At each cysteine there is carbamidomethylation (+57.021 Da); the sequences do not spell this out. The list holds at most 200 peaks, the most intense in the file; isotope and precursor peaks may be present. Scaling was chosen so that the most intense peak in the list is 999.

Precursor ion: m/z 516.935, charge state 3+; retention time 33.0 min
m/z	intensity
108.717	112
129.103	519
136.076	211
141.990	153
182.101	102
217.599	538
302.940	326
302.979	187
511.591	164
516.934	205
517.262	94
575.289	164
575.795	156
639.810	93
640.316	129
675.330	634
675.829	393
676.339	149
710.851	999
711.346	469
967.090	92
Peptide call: KAAEFNSNLNRER (very likely, 90%)
Theoretical neutral mass: 1547.7805 Da
Share of listed intensity explained: 47%
Backbone bonds with an ion: 4 of 12
Protein's organism: Homo sapiens
Explained peaks: 516.934 is precursor+++ | 575.289 is y9++ | 575.795 is y9++ M+1 | 639.810 is y10++ | 640.316 is y10++ M+1 | 675.330 is y11++ | 675.829 is y11++ M+1 | 710.851 is y12++

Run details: The sample is from Homo sapiens. Protease for the digest: trypsin. Mass spectrometer Q Exactive HF, fragmentation HCD.